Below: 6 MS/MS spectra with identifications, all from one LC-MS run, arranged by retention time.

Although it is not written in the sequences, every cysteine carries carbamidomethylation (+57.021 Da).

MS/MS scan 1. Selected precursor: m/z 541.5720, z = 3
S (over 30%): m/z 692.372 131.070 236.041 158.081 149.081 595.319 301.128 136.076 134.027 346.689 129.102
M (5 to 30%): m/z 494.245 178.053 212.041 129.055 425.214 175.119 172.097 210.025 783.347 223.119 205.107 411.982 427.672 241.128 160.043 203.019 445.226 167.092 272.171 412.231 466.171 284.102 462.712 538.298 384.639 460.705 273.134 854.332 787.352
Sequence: YHGHSM[Oxidation]SDPGISYR (confidence 0.90)
Theoretical neutral mass: 1621.6943 Da; Precursor mass error: -0.1 ppm; Matched intensity: 32%; Cleavages seen: 6 of 13; Protein: Pyruvate dehydrogenase E1 component subunit alpha, testis-specific form, mitochondrial (Pdha2, P35487); Precursor neutral mass: 1621.694 Da; Order taken from the database: Y1-H2, G3-D8, S12-Y13
Peak identities: 175.119 (y1+) | 425.214 (y3+) | 538.298 (y4+) | 595.319 (y5+) | 692.372 (y6+) | 346.689 (y6++) | 301.128 (b2+) | 466.171 (b8++) | 273.134 (a2+) | 136.076 (immonium Y)

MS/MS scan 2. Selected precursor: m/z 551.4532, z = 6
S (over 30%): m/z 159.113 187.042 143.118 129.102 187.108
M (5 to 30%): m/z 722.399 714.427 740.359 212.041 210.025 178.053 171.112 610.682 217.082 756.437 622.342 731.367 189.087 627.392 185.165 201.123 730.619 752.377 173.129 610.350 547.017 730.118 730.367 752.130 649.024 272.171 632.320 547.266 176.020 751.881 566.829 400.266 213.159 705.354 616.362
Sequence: SVLSTGRNPSNSCDSGEKPVVTFKENIKPR (confidence 0.90)
Theoretical neutral mass: 3302.6677 Da; Precursor mass error: +2.4 ppm; Matched intensity: 33%; Cleavages seen: 9 of 29; Protein: Nonsense-mediated mRNA decay factor SMG7 (Smg7, Q5RJH6); Precursor neutral mass: 3302.676 Da; Order taken from the database: S1-V2, L3-D14, S15-K18, P19-V20, T22-K24, N26-I27, P29-R30
Peak identities: 272.171 (y2+) | 400.266 (y3+) | 627.392 (y5+) | 756.437 (y6+) | 566.829 (y9++) | 616.362 (y10++) | 714.427 (y12++) | 610.350 (y16+++) | 187.108 (b2+) | 159.113 (a2+) | 610.682 (y16+++ M+1)

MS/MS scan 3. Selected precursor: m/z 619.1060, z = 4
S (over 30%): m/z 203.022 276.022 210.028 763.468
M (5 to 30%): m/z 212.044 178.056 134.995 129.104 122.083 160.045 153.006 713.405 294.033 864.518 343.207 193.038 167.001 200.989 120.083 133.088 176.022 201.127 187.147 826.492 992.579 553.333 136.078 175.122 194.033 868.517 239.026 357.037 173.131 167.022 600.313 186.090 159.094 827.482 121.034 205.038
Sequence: ITDRNLINATNAALQTPLHVAAR (confidence 0.90)
Theoretical neutral mass: 2472.3561 Da; Precursor mass error: +15.7 ppm; Matched intensity: 17%; Cleavages seen: 8 of 22; Protein: Serine/threonine-protein phosphatase 6 regulatory ankyrin repeat subunit A (Ankrd28, Q505D1); Precursor neutral mass: 2472.395 Da; Order taken from the database: I1-N5, N8-A13, P17-A22
Peak identities: 175.122 (y1+) | 763.468 (y7+) | 864.518 (y8+) | 992.579 (y9+) | 553.333 (y10++) | 600.313 (b5+) | 713.405 (b6+) | 826.492 (b7+) | 187.147 (a2+)

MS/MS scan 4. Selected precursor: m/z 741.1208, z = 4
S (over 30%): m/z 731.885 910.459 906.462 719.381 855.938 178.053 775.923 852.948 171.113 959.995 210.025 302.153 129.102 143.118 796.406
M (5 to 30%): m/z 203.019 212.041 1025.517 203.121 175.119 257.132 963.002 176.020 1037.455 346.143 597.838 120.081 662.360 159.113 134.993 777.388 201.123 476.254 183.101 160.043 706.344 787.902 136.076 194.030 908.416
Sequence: FSKVEDMAELTCLNEASVLHNLRER (confidence 0.90)
Theoretical neutral mass: 2960.4484 Da; Precursor mass error: +1.9 ppm; Matched intensity: 30%; Cleavages seen: 10 of 24; Protein: Myosin-11 (Myh11, O08638); Precursor neutral mass: 2960.454 Da; Order taken from the database: F1-D6, M7-A8, A16-E24
Peak identities: 175.119 (y1+) | 597.838 (y10++) | 662.360 (y11++) | 719.381 (y12++) | 775.923 (y13++) | 855.938 (y14++) | 906.462 (y15++) | 963.002 (y16++) | 706.344 (b6+) | 908.416 (b8+) | 1037.455 (b9+) | 120.081 (immonium F)

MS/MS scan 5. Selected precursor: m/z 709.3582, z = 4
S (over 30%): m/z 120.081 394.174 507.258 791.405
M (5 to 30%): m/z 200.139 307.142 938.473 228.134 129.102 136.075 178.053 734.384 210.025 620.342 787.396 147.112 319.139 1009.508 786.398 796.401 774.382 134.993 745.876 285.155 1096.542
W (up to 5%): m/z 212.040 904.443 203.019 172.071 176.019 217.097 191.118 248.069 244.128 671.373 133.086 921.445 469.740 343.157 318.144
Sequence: NLDKSIDNKALYDTFSAFGNILSCK (confidence 0.99)
Theoretical neutral mass: 2833.3956 Da; Precursor mass error: +2.8 ppm; Matched intensity: 89%; Cleavages seen: 16 of 24; Precursor neutral mass: 2833.404 Da; Order taken from the database: N1-L2, K4-I6, N8-D13
Peak identities: 147.112 (y1+) | 307.142 (y2+) | 394.174 (y3+) | 507.258 (y4+) | 620.342 (y5+) | 734.384 (y6+) | 791.405 (y7+) | 938.473 (y8+) | 469.740 (y8++) | 1009.508 (y9+) | 1096.542 (y10+) | 228.134 (b2+) | 343.157 (b3+) | 671.373 (b6+) | 786.398 (b7+) | 745.876 (b13++) | 796.401 (b14++) | 129.102 (y1-H2O+) | 774.382 (y7-NH3+) | 921.445 (y8-NH3+) | 787.396 (b14-H2O++) | 904.443 (b16-H2O++) | 200.139 (a2+) | 172.071 (int(GN)) | 244.128 (int(DK)) | 248.069 (int(SC)) | 285.155 (int(GNI)) | 319.139 (int(FGN)) | 120.081 (immonium F) | 136.075 (immonium Y)

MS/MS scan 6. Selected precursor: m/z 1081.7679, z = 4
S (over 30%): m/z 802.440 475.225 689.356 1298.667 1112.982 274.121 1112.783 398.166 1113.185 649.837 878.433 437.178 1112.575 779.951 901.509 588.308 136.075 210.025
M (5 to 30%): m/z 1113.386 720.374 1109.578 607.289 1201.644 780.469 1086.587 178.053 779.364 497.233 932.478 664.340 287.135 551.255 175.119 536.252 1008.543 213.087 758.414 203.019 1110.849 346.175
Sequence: LCYVALDFENEM[Oxidation]ATAASSSSLEKSYELPDGQVITIGNER (confidence 0.90)
Theoretical neutral mass: 4323.0199 Da; Precursor mass error: +5.2 ppm; Matched intensity: 54%; Cleavages seen: 12 of 38; Precursor neutral mass: 4323.042 Da; Order taken from the database: L1-C2, Y3-V4, D7-L27, P28-D29, G30-Q31, G36-E38
Peak identities: 175.119 (y1+) | 475.225 (y4+) | 588.308 (y5+) | 689.356 (y6+) | 802.440 (y7+) | 901.509 (y8+) | 1086.587 (y10+) | 1298.667 (y12+) | 649.837 (y12++) | 274.121 (b2+) | 536.252 (b4+) | 607.289 (b5+) | 720.374 (b6+) | 287.135 (y2-NH3+) | 213.087 (int(PD)) | 398.166 (int(PDGQ)) | 497.233 (int(PDGQV)) | 136.075 (immonium Y)

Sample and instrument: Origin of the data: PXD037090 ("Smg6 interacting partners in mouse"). Source organism: Mus musculus. The study asks how the NMD endonuclease SMG6 acts in male germ cells and whether it links to the chromatoid body and the piRNA pathway. Testis lysates from adult mice were immunoprecipitated with anti-SMG6, anti-SMG7 or rabbit IgG control, and the bound proteins were identified by mass spectrometry. The sample: material: testis lysate; treatment: immunoprecipitation with anti-SMG7. Protein cleavage by trypsin. Mass spectrometer LTQ Orbitrap Elite, fragmentation HCD.